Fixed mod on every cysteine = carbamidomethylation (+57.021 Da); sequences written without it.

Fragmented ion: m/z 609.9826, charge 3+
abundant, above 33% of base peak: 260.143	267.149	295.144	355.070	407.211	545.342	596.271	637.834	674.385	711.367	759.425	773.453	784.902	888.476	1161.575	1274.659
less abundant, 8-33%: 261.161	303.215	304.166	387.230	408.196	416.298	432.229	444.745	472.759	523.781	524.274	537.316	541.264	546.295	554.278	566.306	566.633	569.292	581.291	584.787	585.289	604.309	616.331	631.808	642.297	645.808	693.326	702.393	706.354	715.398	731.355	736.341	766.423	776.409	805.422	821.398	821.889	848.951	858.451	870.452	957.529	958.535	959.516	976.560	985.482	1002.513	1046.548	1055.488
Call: MKFFIDSADVEEIRK
Match confidence: secure, 99%
Also possible: none found
Mods: none
Formula: C82H130N20O25S
Calculated mass: 1826.9237 Da
Mass error: +1.3 ppm
Intensity explained: 63%
Backbone bonds with an ion: 13 of 14
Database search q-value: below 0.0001
Order not fixed by the main ion series: R14-K15
Assignments: y2+ +RK (303.22), y3+ +I (416.30), y4+ +E (545.34), y5+ +E (674.39), y6+ +V (773.45), y6++ (387.23), y7+ +D (888.48), y7++ (444.75), y8+ +A (959.52), y9+ +S (1046.55), y9++ (523.78), y10+ +D (1161.58), y10++ (581.29), y11+ +I (1274.66), y11++ (637.83), y12++ +F (711.37), y13++ +F (784.90), y14++ +K (848.95), y14+++ (566.31), b2+ +MK (260.14), b3+ +F (407.21), b4+ +F (554.28), b9+ (1055.49), b11++ +VE (642.30), p-NH3+++ (604.31), int(FI) (261.16), int(FF-CO) (267.15), int(FF) (295.14)
Probable second peptide in the scan: VKSVSDVLNEGDEVLVK/3 at m/z 610.67, with b6+ (616.33), b7+ (715.40), y7+ (759.43), y9+ (1002.51)

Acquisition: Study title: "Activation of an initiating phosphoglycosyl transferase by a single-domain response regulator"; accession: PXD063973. Organism: Myxococcus xanthus DK 1622. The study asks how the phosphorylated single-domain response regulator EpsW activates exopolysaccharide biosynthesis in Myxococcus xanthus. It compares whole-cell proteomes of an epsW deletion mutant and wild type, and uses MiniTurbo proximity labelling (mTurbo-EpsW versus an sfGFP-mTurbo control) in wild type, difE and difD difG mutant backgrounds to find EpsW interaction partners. The sample: strain: DK1622 background; material: cells. Enzyme used for proteolysis: trypsin. Note that the data were acquired on Orbitrap Exploris 480 with HCD fragmentation.